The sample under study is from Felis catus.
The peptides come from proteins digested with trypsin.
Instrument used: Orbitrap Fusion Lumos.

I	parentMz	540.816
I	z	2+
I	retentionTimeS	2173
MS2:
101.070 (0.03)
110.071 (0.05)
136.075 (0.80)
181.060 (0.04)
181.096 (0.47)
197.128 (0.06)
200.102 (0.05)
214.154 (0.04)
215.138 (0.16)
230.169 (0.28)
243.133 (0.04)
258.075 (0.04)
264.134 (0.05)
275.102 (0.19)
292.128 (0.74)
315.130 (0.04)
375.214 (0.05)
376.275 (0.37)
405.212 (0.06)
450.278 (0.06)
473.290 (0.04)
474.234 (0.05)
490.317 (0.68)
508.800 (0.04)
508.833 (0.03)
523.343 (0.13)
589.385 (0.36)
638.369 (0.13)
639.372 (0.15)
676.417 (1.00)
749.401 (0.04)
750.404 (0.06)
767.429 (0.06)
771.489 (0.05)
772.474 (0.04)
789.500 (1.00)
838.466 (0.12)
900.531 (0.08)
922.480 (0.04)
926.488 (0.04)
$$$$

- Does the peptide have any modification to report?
  Yes, namely a TMT 6/10/11-plex tag on K7.

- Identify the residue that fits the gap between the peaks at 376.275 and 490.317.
  Gap 114.042: asparagine (N), residue mass 114.043.

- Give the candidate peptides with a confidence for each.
  YQLSVNK(tmt), probability 0.99

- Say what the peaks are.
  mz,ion
376.275,y1
490.317,y2
589.385,y3
676.417,y4
789.500,y5
292.128,b2
405.212,b3
473.290,y2-NH3
771.489,y5-H2O
772.474,y5-NH3
900.531,y6-NH3
450.278,y6-H2O++
275.102,b2-NH3
474.234,b4-H2O
264.134,a2
101.070,Q immonium
136.075,Y immonium
230.169,whole tag